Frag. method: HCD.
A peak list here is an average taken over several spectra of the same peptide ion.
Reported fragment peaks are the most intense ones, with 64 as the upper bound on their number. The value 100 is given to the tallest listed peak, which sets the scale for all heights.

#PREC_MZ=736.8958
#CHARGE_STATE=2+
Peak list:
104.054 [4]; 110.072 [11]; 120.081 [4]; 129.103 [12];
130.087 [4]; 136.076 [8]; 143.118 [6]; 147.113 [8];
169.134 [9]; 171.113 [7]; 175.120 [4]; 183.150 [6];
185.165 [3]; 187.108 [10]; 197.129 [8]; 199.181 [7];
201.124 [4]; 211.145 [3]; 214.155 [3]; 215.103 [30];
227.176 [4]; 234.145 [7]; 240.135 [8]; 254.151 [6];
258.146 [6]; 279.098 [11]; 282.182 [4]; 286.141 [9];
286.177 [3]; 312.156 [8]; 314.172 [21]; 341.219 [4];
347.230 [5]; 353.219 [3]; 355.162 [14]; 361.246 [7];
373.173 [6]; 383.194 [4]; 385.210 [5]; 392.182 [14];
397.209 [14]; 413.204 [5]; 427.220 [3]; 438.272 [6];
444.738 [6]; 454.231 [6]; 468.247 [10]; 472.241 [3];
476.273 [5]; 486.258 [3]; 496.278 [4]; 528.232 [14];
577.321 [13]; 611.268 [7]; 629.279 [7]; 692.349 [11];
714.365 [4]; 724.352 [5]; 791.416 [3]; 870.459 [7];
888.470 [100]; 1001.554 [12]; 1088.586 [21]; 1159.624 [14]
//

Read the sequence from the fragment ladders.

A precursor at m/z 736.8958 with charge 2+ means a neutral mass of 1471.777 Da.

Here is the y series, read from the C-terminus and starting from water plus a proton (19.018):
y1 147.113: +128.095 = K
y3 361.246: +214.133 = a gap that may be L/I + T (this step gives no order)
y4 476.273: +115.027 = D
y5 577.321: +101.048 = T
y6 692.349: +115.028 = D
y7 791.416: +99.067 = V
y8 888.470: +97.054 = P
y9 1001.554: +113.084 = L/I
y10 1088.586: +87.032 = S
y11 1159.624: +71.038 = A
From the last y ion to the intact peptide (MH+): 313.16 = a gap, not read here

b series from the N-terminal end, starting value H+ (1.007):
b2 215.103: +214.096 = a gap that may be D + V (this step gives no order)
b3 314.172: +99.069 = V
b4 385.210: +71.038 = A
b5 472.241: +87.031 = S

Partial sequence: <214.096>VASLPVDTD<214.133>K. L is written for L/I.

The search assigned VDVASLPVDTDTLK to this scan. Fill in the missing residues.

214.096 = VD (calculated 214.095)
214.133 = TL (calculated 214.132)
The peptide's calculated mass is 1471.777 Da.

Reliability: 99%
What each peak is:
888.470	y(8)
215.103	b(2)
314.172	b(3)
1088.586	y(10)
528.232	internal PVDTD
1159.624	y(11)
577.321	y(5)
129.103	y(1)-H2O
1001.554	y(9)
692.349	y(6)
187.108	a(2)
286.141	internal DVA
169.134	internal PV-CO
147.113	y(1)
312.156	internal PVD
240.135	internal VAS-H2O
197.129	internal PV
171.113	internal VA
361.246	y(3)
870.459	y(8)-H2O
629.279	internal PVDTDT
183.150	internal LP-CO
373.173	internal DVAS
454.231	b(5)-H2O
258.146	internal VAS
143.118	internal VA-CO
444.738	y(8) 2+
385.210	b(4)
413.204	internal PVDT
476.273	y(4)
201.124	internal SL
130.087	y(1)-NH3
286.177	a(3)
211.145	internal LP
472.241	b(5)
791.416	y(7)